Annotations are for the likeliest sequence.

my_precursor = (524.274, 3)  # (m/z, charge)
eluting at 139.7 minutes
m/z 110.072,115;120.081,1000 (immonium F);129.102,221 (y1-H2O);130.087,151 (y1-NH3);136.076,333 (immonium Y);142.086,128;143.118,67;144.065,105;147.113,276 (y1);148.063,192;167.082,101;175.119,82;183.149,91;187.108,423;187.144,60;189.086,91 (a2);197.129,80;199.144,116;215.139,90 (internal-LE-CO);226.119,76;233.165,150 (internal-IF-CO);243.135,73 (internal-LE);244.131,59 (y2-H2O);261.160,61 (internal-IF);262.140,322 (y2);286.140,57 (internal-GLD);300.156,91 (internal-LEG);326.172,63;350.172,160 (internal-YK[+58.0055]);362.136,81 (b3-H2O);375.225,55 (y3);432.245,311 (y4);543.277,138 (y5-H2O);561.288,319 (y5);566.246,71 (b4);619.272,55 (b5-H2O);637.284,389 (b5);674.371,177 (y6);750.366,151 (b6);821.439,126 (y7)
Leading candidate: DTYK[+58.0055]AIFLEGLDK (medium, 75%); other (very low, 25%)
Measured neutral mass: 1569.800 Da

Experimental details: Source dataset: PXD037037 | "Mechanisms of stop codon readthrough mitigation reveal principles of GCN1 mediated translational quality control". Organisms in this study: Caenorhabditis elegans and Homo sapiens. The peptides come from proteins digested with trypsin. The instrument in this experiment was Q Exactive HF; ions were fragmented by HCD.